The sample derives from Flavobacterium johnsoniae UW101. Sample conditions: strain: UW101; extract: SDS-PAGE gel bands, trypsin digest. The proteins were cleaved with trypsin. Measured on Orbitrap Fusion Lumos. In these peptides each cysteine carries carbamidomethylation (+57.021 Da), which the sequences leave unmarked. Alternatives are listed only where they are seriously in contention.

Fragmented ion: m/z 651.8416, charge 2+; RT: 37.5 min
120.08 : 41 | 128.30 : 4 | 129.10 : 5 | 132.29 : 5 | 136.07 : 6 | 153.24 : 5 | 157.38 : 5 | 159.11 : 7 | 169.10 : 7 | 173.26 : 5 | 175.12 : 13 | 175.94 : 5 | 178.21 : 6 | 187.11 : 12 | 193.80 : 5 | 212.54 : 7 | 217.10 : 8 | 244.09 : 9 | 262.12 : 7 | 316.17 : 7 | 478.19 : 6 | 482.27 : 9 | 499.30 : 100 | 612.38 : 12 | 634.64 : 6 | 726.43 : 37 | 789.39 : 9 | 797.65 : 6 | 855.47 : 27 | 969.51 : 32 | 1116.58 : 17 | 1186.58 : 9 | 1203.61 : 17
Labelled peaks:
ion	m/z
y1	175.12
y4	499.30
y5	612.38
y6	726.43
y7	855.47
y8	969.51
y9	1116.58
y10	1203.61
b2	187.11
y4-NH3	482.27
y10-NH3	1186.58
b2-H2O	169.10
b3-H2O	316.17
a2	159.11
internal NE	244.09
internal FN	262.12
internal SFNE	478.19
F immonium	120.08
Best match: VSFNENIPNLR - 0.99
PTMs: none | Molecular formula: C57H91N17O18 | Monoisotopic mass: 1301.6728 Da | Precursor mass error: -3.2 ppm | Taxon: Flavobacterium johnsoniae | Precursor neutral mass: 1301.669 Da | Residues the ladder does not order: P8-L10